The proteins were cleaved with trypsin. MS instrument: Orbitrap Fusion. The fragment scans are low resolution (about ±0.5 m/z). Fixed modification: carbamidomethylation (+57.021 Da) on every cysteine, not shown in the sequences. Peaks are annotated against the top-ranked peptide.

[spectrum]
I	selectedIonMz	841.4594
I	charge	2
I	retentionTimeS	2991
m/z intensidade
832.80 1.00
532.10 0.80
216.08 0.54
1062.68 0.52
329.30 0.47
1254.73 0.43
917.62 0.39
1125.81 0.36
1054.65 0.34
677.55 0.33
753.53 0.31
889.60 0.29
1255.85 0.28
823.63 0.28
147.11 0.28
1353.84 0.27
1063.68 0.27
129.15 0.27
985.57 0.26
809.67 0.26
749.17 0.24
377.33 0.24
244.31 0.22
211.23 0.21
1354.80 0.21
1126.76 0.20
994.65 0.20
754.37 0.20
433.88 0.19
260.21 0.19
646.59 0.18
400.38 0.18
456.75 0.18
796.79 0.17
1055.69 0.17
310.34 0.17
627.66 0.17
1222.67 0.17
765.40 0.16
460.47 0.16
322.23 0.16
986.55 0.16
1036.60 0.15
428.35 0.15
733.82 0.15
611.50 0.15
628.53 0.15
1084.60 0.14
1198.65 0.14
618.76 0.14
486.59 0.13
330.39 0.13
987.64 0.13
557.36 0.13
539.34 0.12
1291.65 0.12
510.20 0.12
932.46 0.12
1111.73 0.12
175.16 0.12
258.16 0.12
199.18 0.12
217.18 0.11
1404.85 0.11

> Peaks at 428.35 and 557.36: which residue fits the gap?
Gap 129.01: glutamate (E), residue mass 129.04.

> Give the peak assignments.
129.15 y(1)-H2O | 147.11 y(1) | 199.18 b(2)-NH3 | 216.08 b(2) | 260.21 y(2) | 329.30 b(3) | 428.35 b(4) | 433.88 b(8)²⁺ | 460.47 y(4) | 539.34 b(5)-H2O | 557.36 b(5) | 677.55 y(12)²⁺ | 765.40 b(7) | 832.80 prec-H2O²⁺ | 917.62 y(8) | 994.65 b(9) | 1054.65 y(9) | 1055.69 y(9) isotope | 1125.81 y(10) | 1126.76 y(10) isotope | 1222.67 b(11) | 1254.73 y(11) | 1255.85 y(11) isotope | 1291.65 b(12)-H2O | 1353.84 y(12) | 1354.80 y(12) isotope | 1404.85 b(13)-H2O

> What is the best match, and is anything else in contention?
TNIVEAHTQVESLLK
Match probability: 99%
Other candidates: nothing close

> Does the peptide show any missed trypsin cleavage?
None present.

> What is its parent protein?
Conserved oligomeric Golgi complex subunit 3 (COG3, F4HQ84), residues 743 to 757 (other genes whose proteins hold it: 2).